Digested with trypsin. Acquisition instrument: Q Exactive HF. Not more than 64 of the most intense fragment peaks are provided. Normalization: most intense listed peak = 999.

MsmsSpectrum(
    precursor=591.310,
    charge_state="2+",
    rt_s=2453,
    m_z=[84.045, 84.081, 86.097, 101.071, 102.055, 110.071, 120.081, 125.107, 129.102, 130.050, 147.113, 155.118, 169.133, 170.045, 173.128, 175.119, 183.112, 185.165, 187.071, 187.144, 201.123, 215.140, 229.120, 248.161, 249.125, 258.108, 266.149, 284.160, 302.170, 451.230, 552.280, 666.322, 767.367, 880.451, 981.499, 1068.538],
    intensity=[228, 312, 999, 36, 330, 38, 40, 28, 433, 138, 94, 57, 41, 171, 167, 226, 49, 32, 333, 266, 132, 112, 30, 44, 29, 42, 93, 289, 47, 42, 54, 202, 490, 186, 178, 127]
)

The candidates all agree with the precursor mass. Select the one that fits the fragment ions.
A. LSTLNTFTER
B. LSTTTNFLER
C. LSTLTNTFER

C = LSTLTNTFER. Matched b and y ions: 8 for A, 6 for B and 10 for C.

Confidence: 99%
Labelled peaks: 86.097 imm(L/I); 767.367 y6; 102.055 imm(E); 284.160 b3-H2O; 187.144 TL-CO internal; 84.045 imm(E-H2O); 175.119 y1; 666.322 y5; 880.451 y7; 981.499 y8; 173.128 a2; 201.123 b2; 1068.538 y9; 215.140 TL internal; 552.280 y4; 183.112 b2-H2O; 302.170 b3; 451.230 y3; 120.081 imm(F); 249.125 TF internal